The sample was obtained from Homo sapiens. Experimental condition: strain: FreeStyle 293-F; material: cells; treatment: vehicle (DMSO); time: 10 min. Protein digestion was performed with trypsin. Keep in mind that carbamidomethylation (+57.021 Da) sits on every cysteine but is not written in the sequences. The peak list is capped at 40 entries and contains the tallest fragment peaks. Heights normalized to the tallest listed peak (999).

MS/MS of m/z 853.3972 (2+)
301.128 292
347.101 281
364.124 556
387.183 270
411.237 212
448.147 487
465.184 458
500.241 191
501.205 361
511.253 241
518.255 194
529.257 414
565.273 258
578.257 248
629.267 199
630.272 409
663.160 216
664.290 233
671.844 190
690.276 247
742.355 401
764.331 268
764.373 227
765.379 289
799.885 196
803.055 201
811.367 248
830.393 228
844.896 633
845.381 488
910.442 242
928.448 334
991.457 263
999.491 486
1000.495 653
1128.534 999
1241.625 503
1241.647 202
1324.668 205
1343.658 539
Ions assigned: 301.128: YH internal; 347.101: y(3)-NH3; 364.124: y(3); 448.147: y(4)-NH3; 465.184: y(4); 500.241: b(9)(2+); 501.205: b(4); 578.257: y(5); 629.267: b(5); 671.844: b(12)(2+); 690.276: y(6)-NH3; 742.355: b(6); 764.373: b(14)(2+); 811.367: b(7)-H2O; 844.896: precursor-NH3(2+); 910.442: b(8)-H2O; 928.448: b(8); 999.491: b(9); 1128.534: b(10); 1241.625: b(11); 1324.668: b(12)-H2O
Potential peptides:
* AYHEQLSVAEITNAC [almost certain, 99%]
PTMs: only the fixed ones
Explained intensity: 57%
Bonds covered: 9 of 14
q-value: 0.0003
Stretches of unproven order: A1-E4, S7-V8, N13-A14